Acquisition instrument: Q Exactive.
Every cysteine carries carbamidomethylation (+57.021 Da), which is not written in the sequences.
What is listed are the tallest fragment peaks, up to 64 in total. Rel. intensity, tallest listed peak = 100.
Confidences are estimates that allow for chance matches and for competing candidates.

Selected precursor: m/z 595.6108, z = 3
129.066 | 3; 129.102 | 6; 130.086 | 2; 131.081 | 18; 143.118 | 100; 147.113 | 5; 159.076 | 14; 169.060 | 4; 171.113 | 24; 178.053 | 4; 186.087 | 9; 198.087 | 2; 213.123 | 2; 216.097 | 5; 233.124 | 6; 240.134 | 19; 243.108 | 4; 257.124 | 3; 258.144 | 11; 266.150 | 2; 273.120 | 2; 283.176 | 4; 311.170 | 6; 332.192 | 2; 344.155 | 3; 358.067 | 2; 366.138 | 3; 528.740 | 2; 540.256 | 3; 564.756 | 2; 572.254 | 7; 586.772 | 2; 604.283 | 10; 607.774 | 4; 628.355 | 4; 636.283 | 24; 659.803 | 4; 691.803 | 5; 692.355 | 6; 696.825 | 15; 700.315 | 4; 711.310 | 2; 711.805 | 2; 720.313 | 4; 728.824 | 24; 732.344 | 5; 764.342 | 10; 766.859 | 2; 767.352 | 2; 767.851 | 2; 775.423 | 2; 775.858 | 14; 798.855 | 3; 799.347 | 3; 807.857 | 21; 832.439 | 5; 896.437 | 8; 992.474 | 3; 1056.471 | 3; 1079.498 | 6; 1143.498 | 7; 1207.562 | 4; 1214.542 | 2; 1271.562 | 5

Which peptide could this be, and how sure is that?
1) GISAGQGASCGFGM[+15.9949]RGQK, probability 0.99

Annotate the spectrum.
a2 at 143.12 | y12++ at 636.28 | b2 at 171.11 | y14++ at 728.82 | y16++ at 807.86 | b3-H2O at 240.13 | int. SA-CO at 131.08 | y14-CH4SO++ at 696.83 | y16-CH4SO++ at 775.86 | int. SA at 159.08 | b3 at 258.14 | y12-CH4SO++ at 604.28 | y15++ at 764.34 | int. GQ at 186.09 | y8 at 896.44 | y10++ at 572.25 | y10 at 1143.50 | b4-H2O at 311.17 | y1-H2O at 129.10 | y6 at 692.36 | y10-CH4SO at 1079.50 | y13-NH3++ at 691.80 | int. SAG at 216.10 | y1 at 147.11 | y8-CH4SO at 832.44 | y15-CH4SO++ at 732.34 | y12 at 1271.56 | y6-CH4SO at 628.36 | y14-NH3++ at 720.31 | y13++ at 700.32 | y12-CH4SO at 1207.56 | int. GQG at 243.11 | y11++ at 607.77 | int. SAGQ at 344.16 | y9-CH4SO at 992.47 | y16-NH3++ at 799.35 | y9 at 1056.47 | int. AG at 129.07 | int. AGQ at 257.12 | y10-CH4SO++ at 540.26 | y16-H2O++ at 798.86 | y3 at 332.19 | y1-NH3 at 130.09 | int. SAG-H2O at 198.09 | y9++ at 528.74 | y11 at 1214.54 | y7-CH4SO at 775.42

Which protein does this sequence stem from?
Large ribosomal subunit protein uL15c (RPL15, P25873), residues 102 to 119.

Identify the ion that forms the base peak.
m/z: 143.118 | Ion: a2 | Description: the first 2 residues (GI), charge 1+, minus CO

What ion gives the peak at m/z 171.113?
m/z 171.113 is b2: the first 2 residues (GI), charge 1+.